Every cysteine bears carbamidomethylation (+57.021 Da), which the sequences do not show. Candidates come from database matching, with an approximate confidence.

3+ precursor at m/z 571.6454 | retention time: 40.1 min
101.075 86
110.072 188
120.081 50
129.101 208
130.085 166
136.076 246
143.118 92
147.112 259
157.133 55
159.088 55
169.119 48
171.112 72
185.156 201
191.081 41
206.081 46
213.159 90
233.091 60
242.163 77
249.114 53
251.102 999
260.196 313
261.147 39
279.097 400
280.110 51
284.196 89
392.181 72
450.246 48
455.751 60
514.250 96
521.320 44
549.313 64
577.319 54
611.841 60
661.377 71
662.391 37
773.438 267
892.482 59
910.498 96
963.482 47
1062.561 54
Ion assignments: 110.072 immonium H; 129.101 y1-H2O; 130.085 y1-NH3; 136.076 immonium Y; 143.118 internal VA-CO; 147.112 y1; 171.112 internal VA; 213.159 internal IV; 251.102 a2; 260.196 y2; 279.097 b2; 284.196 internal IVA; 392.181 b3; 450.246 internal ALQH; 455.751 y8 2+; 514.250 internal PVTTD; 577.319 y5; 611.841 y11 2+; 661.377 y12 2+; 773.438 y7; 892.482 y8-H2O; 910.498 y8
Best candidate: DYIVALQHPVTTDIK
Certainty: 0.99
Modified residues: none | Formula: C78H125N19O24 | Error: -0.1 ppm | Intensity explained: 78% | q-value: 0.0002 | Order not fixed by the main ion series: D1-Y2, A5-Q7, P9-V10, T11-D13

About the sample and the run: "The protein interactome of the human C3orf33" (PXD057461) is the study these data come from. Organism of origin: Homo sapiens. Experimental condition: strain: U2OS; material: cells; genotype: stable expression of 3xFlag-tagged C3orf33; treatment: anti-Flag affinity purification; medium: DMEM high glucose with 10% FBS; extract: anti-Flag bead eluate (3xFlag peptide competition). The protease here was trypsin. The mass spectrometer was Q Exactive.